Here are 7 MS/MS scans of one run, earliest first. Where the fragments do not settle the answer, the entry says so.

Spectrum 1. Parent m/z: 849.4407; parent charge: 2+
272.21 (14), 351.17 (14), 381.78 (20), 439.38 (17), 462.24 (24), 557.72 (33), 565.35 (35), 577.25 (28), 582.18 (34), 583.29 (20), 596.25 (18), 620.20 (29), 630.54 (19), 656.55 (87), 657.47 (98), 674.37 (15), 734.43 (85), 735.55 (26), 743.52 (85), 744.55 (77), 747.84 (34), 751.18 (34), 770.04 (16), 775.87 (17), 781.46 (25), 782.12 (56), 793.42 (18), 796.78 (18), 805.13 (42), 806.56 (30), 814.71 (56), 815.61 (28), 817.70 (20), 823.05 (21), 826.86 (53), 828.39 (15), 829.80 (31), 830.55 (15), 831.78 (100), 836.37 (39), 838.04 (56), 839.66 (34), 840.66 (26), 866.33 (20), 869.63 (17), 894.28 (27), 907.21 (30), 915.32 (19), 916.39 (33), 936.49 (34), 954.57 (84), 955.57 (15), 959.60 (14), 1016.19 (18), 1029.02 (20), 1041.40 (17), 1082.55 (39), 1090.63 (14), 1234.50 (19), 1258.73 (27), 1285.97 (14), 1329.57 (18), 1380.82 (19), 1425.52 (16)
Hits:
* EAPAAAAAETASPSTVPR at M+1: 75%
* something unlisted: 25%
Neutral mass: 1696.867 Da (M+1 peak)
Peak annotations: 272.21 [y2]; 656.55 [y6]; 743.52 [y7]; 814.71 [y8]; 582.18 [b7]; 954.57 [b11]; 1041.40 [b12]; 351.17 [b4-H2O]; 936.49 [b11-H2O]; 839.66 [p-H2O(2+)]; 815.61 [y8 M+1]; 955.57 [b11 M+1]

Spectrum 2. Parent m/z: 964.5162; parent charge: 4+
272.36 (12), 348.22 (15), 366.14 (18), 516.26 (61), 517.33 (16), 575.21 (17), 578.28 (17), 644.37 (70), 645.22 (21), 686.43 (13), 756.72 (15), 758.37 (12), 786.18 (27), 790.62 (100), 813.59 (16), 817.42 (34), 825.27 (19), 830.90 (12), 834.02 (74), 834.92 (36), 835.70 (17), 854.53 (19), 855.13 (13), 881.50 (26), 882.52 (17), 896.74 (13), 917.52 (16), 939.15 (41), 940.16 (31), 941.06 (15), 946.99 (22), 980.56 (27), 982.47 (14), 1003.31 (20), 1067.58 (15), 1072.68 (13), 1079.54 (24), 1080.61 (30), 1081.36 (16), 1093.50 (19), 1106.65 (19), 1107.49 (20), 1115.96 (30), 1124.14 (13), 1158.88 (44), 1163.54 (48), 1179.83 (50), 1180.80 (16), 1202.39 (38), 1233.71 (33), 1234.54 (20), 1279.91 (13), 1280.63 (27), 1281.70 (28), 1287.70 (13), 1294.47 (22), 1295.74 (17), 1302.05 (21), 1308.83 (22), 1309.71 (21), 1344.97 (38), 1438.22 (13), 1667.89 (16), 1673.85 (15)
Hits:
* HIDPDGFVVVSAGPTVEQKPLPPPTAPAERPAVTPEH at M+2: 65%
* HIDPDGFVVVSAGPTVEQ(deam)KPLPPPTAPAERPAVTPEH at M+1: 25%
Neutral mass: 3854.036 Da (M+2 peak)
Peak annotations (first sequence): 1106.65 [y10]; 834.02 [y16(2+)]; 939.15 [y18(2+)]; 1003.31 [y19(2+)]; 1280.63 [y24(2+)]; 1308.83 [y25(2+)]; 896.74 [y26(3+)]; 1163.54 [y34(3+)]; 366.14 [b3]; 578.28 [b5]; 881.50 [b8]; 980.56 [b9]; 1079.54 [b10]; 1294.47 [b13]; 348.22 [b3-H2O]; 882.52 [b8 M+1]

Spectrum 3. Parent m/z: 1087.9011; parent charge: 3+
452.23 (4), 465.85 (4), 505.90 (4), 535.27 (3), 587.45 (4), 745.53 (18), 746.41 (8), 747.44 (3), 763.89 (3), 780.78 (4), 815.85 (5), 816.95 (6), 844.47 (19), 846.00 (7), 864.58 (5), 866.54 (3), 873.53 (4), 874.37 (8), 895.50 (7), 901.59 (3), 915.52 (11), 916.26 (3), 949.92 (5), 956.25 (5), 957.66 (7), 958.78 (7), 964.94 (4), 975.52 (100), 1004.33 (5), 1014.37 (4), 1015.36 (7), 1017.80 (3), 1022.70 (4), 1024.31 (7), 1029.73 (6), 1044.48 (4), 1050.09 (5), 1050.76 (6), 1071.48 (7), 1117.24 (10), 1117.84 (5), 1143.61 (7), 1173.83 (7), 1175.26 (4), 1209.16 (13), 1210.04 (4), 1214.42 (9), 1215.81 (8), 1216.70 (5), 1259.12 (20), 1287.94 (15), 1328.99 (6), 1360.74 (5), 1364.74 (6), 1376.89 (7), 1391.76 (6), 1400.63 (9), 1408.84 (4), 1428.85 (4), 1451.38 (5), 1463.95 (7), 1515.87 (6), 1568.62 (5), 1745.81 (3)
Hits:
* AAGYTAVISHRSGETEDSTIADLAVGTAAGQIK at M+1: 90%
Bond coverage: 12 of 32
Neutral mass: 3260.681 Da (M+1 peak)
Peak annotations: 587.45 [y6]; 745.53 [y8]; 844.47 [y9]; 915.52 [y10]; 1143.61 [y12]; 1428.85 [y15]; 1515.87 [y16]; 1214.42 [y24(2+)]; 535.27 [b6]; 1400.63 [b14]; 1745.81 [b17]; 873.53 [b17(2+)]; 1117.24 [b22(2+)]; 1209.16 [b24(2+)]; 1259.12 [b25(2+)]; 1408.84 [b29(2+)]; 746.41 [y8 M+1]

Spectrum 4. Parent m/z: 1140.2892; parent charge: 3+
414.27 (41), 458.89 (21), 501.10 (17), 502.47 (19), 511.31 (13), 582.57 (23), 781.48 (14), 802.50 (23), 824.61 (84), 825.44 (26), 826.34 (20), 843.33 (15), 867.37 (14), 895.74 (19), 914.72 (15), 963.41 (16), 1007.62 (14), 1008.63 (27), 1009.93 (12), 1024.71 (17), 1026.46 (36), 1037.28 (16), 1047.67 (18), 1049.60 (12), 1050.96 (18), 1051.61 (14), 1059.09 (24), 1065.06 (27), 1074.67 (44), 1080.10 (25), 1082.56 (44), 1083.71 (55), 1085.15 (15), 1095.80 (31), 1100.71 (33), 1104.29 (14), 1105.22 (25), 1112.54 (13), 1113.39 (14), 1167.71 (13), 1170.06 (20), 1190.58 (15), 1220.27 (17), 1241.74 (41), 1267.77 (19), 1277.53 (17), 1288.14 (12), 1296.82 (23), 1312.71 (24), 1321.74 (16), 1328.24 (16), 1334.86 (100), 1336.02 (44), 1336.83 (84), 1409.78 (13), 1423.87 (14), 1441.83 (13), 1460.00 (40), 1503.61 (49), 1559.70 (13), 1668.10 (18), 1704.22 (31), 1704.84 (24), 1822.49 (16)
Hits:
* LTEGGAATAAPAAAPAPAAAAPAAAAPAAAEAPILSPAAR at M+1: 90%
Bond coverage: 10 of 39
Neutral mass: 3417.846 Da (M+1 peak)
Peak annotations: 414.27 [y4]; 824.61 [y8]; 895.74 [y9]; 1024.71 [y10]; 1095.80 [y11]; 1334.86 [y14]; 1288.14 [y30(2+)]; 1409.78 [y33(2+)]; 1082.56 [b13]; 1321.74 [b16]; 511.31 [b6-H2O]; 843.33 [b10 or b21-H2O(2+)]; 825.44 [y8 M+1]; 1336.02 [y14 M+1]

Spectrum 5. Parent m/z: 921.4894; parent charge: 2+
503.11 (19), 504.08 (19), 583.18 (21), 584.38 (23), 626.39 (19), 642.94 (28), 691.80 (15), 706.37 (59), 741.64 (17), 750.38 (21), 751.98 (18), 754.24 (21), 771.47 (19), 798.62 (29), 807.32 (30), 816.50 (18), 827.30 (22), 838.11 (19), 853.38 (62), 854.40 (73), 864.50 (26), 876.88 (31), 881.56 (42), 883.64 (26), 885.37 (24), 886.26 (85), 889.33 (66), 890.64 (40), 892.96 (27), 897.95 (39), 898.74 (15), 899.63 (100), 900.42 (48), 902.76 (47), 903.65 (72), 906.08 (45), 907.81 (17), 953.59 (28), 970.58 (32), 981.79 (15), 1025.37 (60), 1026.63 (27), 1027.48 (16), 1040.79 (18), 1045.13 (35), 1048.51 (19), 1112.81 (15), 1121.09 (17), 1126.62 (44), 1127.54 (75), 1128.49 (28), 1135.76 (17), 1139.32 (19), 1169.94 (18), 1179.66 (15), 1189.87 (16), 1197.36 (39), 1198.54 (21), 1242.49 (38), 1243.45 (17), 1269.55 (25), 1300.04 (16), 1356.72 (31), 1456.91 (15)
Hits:
* GITITSAATTAFWQGSTK at M+1: 90%
Bond coverage: 6 of 17
Neutral mass: 1840.964 Da (M+1 peak)
Peak annotations: 706.37 [y6]; 853.38 [y7]; 1025.37 [y9]; 1126.62 [y10]; 1197.36 [y11]; 1456.91 [y14]; 816.50 [b9]; 1135.76 [b12]; 626.39 [b7-H2O]; 970.58 [b11-H2O]; 1198.54 [y11 M+1]

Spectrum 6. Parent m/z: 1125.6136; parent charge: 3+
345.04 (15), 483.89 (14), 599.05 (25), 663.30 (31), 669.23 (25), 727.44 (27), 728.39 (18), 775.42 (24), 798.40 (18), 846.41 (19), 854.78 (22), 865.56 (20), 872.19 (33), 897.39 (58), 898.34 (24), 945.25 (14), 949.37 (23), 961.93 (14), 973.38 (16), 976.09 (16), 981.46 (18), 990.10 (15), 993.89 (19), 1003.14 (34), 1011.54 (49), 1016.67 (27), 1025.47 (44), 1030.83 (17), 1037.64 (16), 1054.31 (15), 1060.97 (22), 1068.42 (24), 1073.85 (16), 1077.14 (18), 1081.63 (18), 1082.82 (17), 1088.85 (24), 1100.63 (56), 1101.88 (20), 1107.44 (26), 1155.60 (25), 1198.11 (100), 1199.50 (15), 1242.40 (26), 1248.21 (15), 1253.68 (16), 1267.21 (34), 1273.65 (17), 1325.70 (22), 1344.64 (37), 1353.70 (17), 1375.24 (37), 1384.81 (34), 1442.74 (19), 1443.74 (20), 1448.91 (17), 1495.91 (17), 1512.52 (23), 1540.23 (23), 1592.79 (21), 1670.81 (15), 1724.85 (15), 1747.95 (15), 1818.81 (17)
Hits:
* VVDALGNPVDGKGPLGN(deam)TETDAVEKVAPGVIWR: 50%
* VVDALGNPVDGKGPLGNTETDAVEKVAPGVIWR at M+1: 40%
Neutral mass: 3373.819 Da
Peak annotations (first sequence): 727.44 [y6]; 798.40 [y7]; 897.39 [y8]; 1025.47 [y9]; 1253.68 [y11]; 663.30 [y12(2+)]; 1077.14 [y20(2+)]; 1198.11 [y23(2+)]; 1353.70 [y26(2+)]; 1495.91 [y29(2+)]; 669.23 [b7]; 865.56 [b9]; 1344.64 [y26-H2O(2+)]; 898.34 [y8 M+1]

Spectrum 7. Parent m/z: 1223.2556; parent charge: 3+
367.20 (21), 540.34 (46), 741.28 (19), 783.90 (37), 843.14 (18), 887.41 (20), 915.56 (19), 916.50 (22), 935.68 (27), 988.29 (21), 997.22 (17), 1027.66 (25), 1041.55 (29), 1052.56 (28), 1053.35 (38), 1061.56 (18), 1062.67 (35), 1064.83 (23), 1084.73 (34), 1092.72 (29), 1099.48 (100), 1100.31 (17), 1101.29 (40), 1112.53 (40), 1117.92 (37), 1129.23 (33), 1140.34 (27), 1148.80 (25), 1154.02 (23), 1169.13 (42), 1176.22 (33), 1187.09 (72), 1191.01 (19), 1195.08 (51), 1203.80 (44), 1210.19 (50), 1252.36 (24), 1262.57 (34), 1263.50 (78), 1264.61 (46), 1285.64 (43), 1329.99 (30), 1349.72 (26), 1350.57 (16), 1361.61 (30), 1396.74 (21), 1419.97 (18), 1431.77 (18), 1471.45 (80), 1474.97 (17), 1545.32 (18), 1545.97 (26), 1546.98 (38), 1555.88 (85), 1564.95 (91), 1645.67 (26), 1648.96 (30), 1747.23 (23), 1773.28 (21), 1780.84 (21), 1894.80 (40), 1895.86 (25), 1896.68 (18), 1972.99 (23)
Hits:
* EGN(deam)DFYHEMKDSNVLDKVALVYGQMNEPPGNR: 35%
* EGNDFYHEMKDSNVLDKVALVYGQMNEPPGNR at M+1: 35%
* EGNDFYHEMKDSN(deam)VLDKVALVYGQMNEPPGNR: 15%
* EGNDFYHEMKDSNVLDKVALVYGQMN(deam)EPPGNR: 5%
Neutral mass: 3666.745 Da
Peak annotations (first sequence): 540.34 [y5]; 1099.48 [y10]; 1262.57 [y11]; 1361.61 [y12]; 1545.97 [y14]; 887.41 [y16(2+)]; 1471.45 [y26(2+)]; 1084.73 [y28(3+)]; 1252.36 [b10]; 1780.84 [b15]; 1154.02 [b20(2+)]; 1203.80 [b21(2+)]; 1564.95 [b27(2+)]; 1747.23 [b31(2+)]; 1041.55 [y19-H2O(2+)]; 1555.88 [b27-H2O(2+)]; 935.68 [y25(3+) or y17-H2O(2+)]; 1100.31 [y10 M+1]

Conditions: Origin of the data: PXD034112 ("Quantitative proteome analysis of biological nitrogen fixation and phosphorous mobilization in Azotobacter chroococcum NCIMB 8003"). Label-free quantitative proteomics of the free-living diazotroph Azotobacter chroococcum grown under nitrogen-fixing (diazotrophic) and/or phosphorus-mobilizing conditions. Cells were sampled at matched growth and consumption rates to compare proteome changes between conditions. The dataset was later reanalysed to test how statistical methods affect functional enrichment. Sample details: organism: Azotobacter chroococcum; strain: NCIMB 8003; material: cells. Protein cleavage by trypsin. Fragmentation: CID; instrument: Orbitrap Fusion. Fragments were measured at unit resolution, so match them within 0.5 m/z.